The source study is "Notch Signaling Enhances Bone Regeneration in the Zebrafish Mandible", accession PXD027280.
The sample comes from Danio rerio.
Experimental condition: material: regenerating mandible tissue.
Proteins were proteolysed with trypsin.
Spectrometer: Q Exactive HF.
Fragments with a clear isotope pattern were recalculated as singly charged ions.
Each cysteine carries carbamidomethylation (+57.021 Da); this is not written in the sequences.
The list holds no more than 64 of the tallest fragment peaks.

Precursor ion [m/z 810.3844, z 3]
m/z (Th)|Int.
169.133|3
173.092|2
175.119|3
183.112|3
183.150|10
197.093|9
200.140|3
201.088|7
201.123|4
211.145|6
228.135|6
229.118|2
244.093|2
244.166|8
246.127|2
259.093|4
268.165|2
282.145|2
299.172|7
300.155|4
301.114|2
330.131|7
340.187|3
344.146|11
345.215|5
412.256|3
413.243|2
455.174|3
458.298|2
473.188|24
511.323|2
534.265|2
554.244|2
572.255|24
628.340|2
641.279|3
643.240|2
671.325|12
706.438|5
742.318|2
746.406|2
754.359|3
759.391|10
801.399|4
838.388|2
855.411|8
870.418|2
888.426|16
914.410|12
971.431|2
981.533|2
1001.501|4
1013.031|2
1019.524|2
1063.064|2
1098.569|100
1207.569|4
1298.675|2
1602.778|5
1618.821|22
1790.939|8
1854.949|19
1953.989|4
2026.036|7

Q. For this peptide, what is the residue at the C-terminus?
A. It is lysine (K).

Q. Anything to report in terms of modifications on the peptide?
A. Yes. On the peptide: acetylation on the N-terminus.

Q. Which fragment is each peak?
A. y2 +PK = 244.166, y3 +T = 345.215, y4 +I = 458.298, y7 +GED = 759.391, y8 +E = 888.426, y10 +PI = 1098.569, y12 +SI = 1298.675, b3 +[Acetyl]-TAE = 344.146, b4 +E = 473.188, b5 +V = 572.255, b6 +V = 671.325, b8 +NE = 914.410, b9 +G = 971.431, y8-H2O = 870.418, b2-H2O = 197.093, b4-H2O = 455.174, b5-H2O = 554.244, AE-CO internal = 173.092, SI-H2O internal = 183.112, IP-CO internal = 183.150, AE internal = 201.088, SI internal = 201.123, IP internal = 211.145, EV internal = 229.118, NE internal = 244.093, EE internal = 259.093, IEG-H2O internal = 282.145, IEG internal = 300.155, NEG internal = 301.114, AEE internal = 330.131, PIE internal = 340.187, PIEGED internal = 641.279

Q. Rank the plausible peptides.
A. [Acetyl]-TAEEVVNEGCSIPIEGEDITPK [almost certain, 99%]

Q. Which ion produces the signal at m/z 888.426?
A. The ion y8 gives the peak at m/z 888.426; it corresponds to the last 8 residues (EGEDITPK), charge 1+.

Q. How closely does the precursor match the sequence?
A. Theoretical m/z = 810.3845, thus error = -0.1 ppm.

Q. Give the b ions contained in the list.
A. b3, b4, b5, b6, b8 and b9.

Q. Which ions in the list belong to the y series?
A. y2, y3, y4, y7, y8, y10 and y12.